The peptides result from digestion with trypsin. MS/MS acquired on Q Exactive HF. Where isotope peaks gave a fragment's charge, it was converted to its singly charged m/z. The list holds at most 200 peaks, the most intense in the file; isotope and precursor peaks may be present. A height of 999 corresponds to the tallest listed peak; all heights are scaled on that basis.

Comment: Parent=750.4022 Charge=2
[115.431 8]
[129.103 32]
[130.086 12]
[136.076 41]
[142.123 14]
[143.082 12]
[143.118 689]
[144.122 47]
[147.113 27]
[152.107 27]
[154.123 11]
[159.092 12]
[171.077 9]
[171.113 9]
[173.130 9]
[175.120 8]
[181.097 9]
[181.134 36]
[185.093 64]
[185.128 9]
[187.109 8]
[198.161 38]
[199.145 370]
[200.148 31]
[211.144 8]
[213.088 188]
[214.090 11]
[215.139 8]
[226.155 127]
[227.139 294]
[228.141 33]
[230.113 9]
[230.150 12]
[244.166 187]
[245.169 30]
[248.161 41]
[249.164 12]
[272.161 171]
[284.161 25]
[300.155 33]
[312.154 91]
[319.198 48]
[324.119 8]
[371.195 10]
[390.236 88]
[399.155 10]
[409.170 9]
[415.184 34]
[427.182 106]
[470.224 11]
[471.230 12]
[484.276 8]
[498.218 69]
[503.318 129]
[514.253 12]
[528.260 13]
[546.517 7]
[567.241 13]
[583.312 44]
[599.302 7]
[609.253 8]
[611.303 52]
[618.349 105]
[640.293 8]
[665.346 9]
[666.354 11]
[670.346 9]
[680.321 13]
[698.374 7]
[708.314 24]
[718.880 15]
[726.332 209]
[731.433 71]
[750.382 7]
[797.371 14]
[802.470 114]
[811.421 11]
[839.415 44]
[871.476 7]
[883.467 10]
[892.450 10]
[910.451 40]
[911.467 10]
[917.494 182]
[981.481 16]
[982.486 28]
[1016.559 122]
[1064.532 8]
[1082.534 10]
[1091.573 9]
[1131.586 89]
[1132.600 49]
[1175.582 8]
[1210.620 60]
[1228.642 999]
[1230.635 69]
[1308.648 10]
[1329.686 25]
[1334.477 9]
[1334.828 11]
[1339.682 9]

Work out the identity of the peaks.
147.113 -> y1 +K | 248.161 -> y2 +T | 319.198 -> y3 +A | 390.236 -> y4 +A | 503.318 -> y5 +I | 618.349 -> y6 +D | 731.433 -> y7 +L | 802.470 -> y8 +A | 917.494 -> y9 +D | 1016.559 -> y10 +V | 1131.586 -> y11 +D | 1228.642 -> y12 +P | 1329.686 -> y13 +T | 665.346 -> y13++ | 171.113 -> b1 +(+57.02)-L | 272.161 -> b2 +T | 583.312 -> b5 +PDV | 129.103 -> y1-H2O | 130.086 -> y1-NH3 | 230.150 -> y2-H2O | 1210.620 -> y12-H2O | 680.321 -> b6-H2O | 143.118 -> a1 | 244.166 -> a2 | 143.082 -> internal AA | 185.093 -> internal PD-CO | 185.128 -> internal AL | 213.088 -> internal PD | 300.155 -> internal DAL | 312.154 -> internal PDV | 371.195 -> internal DIAA | 415.184 -> internal DALD | 427.182 -> internal PDVD | 498.218 -> internal PDVDA | 611.303 -> internal PDVDAL | 144.122 -> a1 13C | 214.090 -> internal PD 13C | 245.169 -> a2 13C | 249.164 -> y2 13C

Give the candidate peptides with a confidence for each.
1) (+57.02)-LTPDVDALDIAATK - probable, 85%
2) none of these - unlikely, 15%

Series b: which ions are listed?
b1, b2 and b5.

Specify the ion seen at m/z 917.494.
m/z 917.494 is y9: the last 9 residues (DALDIAATK), charge 1+.